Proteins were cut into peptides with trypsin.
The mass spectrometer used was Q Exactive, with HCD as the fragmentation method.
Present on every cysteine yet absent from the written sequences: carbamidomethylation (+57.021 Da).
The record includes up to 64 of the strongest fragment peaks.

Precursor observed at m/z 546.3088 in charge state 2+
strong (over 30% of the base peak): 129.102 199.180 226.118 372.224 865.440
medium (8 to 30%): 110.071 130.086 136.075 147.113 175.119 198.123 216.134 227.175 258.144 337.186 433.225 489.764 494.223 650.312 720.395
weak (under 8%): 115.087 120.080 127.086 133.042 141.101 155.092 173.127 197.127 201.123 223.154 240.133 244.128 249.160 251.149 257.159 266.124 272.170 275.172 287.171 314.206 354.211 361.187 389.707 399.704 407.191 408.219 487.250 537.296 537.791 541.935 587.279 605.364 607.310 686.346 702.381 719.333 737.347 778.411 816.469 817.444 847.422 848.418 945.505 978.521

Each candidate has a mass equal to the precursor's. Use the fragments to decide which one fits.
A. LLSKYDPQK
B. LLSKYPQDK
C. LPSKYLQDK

Answer: A

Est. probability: 99%
Explained peaks: 129.102: y1-H2O, 130.086: y1-NH3, 136.075: Imm-Y, 147.113: y1, 173.127: internal-LS-CO, 198.123: internal-PQ-CO, 199.180: a2, 201.123: internal-LS, 216.134: internal-SK, 226.118: internal-PQ, 227.175: b2, 244.128: y4++, 257.159: y2-H2O, 258.144: y2-NH3, 275.172: y2, 314.206: b3, 354.211: y3-H2O, 372.224: y3, 389.707: y6++, 407.191: internal-KYD, 433.225: y7++, 487.250: y4, 489.764: y8++, 494.223: internal-SKYD, 537.296: p-H2O++, 537.791: p-NH3++, 605.364: b5, 650.312: y5, 702.381: b6-H2O, 720.395: b6, 778.411: y6, 817.444: b7, 847.422: y7-H2O, 848.418: y7-NH3, 865.440: y7, 945.505: b8, 978.521: y8